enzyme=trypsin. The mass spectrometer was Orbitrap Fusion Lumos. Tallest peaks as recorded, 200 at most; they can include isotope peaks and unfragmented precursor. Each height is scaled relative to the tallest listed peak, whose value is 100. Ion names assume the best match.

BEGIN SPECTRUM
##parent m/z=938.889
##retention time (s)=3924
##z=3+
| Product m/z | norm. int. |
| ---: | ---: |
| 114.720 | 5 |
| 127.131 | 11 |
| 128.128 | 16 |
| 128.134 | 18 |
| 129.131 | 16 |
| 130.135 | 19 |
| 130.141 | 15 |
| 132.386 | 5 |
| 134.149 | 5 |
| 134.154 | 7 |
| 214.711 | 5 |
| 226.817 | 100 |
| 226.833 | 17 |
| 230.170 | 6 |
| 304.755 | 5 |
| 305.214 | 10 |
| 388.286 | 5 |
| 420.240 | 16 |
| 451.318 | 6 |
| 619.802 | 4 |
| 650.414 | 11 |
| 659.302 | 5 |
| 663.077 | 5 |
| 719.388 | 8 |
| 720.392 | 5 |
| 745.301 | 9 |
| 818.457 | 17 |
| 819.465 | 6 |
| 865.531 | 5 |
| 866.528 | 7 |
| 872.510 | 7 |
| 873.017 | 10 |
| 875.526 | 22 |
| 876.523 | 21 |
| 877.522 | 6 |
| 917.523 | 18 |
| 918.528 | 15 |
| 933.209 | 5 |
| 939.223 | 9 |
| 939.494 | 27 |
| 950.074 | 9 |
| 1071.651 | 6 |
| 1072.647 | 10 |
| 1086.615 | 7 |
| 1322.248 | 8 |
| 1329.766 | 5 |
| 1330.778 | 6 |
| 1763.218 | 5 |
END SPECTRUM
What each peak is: y1 451.318, y4 650.414, y6 875.526, y8 1071.651, y11²⁺ 865.531, b1 420.240, b4 719.388, b5 818.457, b6 917.523, b11²⁺ 872.510, parent-NH3³⁺ 933.209, tag ion 305.214, tag reporter 127.131, tag reporter 128.128, tag reporter 128.134, tag reporter 129.131, tag reporter 130.135, tag reporter 130.141, tag reporter 134.149, tag reporter 134.154, b4 M+1 720.392, b5 M+1 819.465, b11²⁺ M+1 873.017, y6 M+1 876.523, y6 M+2 877.522, b6 M+1 918.528
First choice: (+304.21)-N(+0.98)GELVVPAPEK(+304.21)PVPQGAAK(+304.21), 99%
PTMs: a TMTpro tag on the N-terminus, deamidation on N1, a TMTpro tag on K11 and a TMTpro tag on K19
Calculated mass: 2813.6473 Da
Bond coverage: 9 of 18
Measured neutral mass: 2813.645 Da